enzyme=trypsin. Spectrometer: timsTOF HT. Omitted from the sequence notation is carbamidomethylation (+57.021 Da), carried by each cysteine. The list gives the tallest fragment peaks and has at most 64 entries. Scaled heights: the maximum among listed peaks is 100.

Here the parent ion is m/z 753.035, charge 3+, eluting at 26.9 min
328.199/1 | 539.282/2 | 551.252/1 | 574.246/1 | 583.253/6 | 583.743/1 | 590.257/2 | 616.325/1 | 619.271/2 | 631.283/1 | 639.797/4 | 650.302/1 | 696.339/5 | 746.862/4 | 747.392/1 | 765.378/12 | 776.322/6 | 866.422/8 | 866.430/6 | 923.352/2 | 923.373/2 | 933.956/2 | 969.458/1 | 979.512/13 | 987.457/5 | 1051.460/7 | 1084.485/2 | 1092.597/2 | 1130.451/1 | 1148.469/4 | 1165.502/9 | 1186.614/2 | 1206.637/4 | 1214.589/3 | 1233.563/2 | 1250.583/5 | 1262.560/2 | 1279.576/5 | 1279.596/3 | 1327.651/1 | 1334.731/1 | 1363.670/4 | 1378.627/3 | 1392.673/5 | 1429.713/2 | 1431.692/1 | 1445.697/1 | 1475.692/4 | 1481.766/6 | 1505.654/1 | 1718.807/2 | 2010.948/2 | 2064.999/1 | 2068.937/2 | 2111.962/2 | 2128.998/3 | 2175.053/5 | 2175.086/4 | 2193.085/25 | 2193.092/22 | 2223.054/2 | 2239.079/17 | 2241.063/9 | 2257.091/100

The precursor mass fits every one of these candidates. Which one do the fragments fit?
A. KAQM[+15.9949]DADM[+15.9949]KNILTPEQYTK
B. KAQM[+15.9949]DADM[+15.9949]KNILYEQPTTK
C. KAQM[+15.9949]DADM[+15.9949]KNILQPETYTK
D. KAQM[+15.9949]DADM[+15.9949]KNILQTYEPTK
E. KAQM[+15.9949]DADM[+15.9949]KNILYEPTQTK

Candidate A.

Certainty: near certain
Marked peaks: y4 = 539.282, y6 = 765.378, y7 = 866.422, y8 = 979.512, y9 = 1092.597, y10 = 1206.637, y11 = 1334.731, y12 = 1481.766, y18 = 2128.998, b3 = 328.199, b5 = 590.257, b7 = 776.322, b8 = 923.352, b9 = 1051.460, b10 = 1165.502, b10(2+) = 583.253, b11(2+) = 639.797, b12(2+) = 696.339, b13(2+) = 746.862, b15 = 1718.807, y18-64 = 2064.999, y18-17 = 2111.962, b9-64 = 987.457, b10-17 = 1148.469, b10-18(2+) = 574.246, b11-64 = 1214.589, b11-17(2+) = 631.283, b13-17 = 1475.692, precursor = 2257.091, internal-PEQYT = 619.271